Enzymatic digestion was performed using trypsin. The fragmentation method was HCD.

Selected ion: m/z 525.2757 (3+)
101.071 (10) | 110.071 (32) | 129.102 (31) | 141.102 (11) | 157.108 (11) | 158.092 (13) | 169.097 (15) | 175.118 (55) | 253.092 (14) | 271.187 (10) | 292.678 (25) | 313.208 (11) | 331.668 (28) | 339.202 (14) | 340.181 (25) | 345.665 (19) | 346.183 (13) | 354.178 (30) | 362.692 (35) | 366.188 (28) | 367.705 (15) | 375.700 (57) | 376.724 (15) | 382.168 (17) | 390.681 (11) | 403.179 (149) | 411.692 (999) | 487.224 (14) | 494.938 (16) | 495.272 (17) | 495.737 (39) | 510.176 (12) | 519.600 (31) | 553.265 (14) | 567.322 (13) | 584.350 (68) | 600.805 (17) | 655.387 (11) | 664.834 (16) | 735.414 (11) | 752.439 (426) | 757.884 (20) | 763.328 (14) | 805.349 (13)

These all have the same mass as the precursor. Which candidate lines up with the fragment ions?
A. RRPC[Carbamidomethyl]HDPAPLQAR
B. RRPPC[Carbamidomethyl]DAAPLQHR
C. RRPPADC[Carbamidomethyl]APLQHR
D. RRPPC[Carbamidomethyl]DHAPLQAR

A, i.e. RRPC[Carbamidomethyl]HDPAPLQAR. The matched b and y ions number 13 for A, 3 for B, 3 for C and 9 for D.

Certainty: 0.99
Peak assignments:
101.071,Imm-Q
110.071,Imm-H
141.102,internal PA-CO
157.108,b2^2
158.092,y1-NH3
169.097,internal PA
175.118,y1
253.092,internal HD
292.678,y5^2
313.208,b2
339.202,internal PLQ
345.665,b5-NH3^2
354.178,b5^2
376.724,y7^2
403.179,b6-NH3^2
411.692,b6^2
487.224,b8-NH3^2
495.737,b8^2
510.176,internal PC[Carbamidomethyl]HD
519.600,precursor-NH3^3
553.265,b4-NH3
567.322,y5-NH3
584.350,y5
600.805,b10^2
655.387,y6
664.834,b11^2
735.414,y7-NH3
752.439,y7
805.349,b6-NH3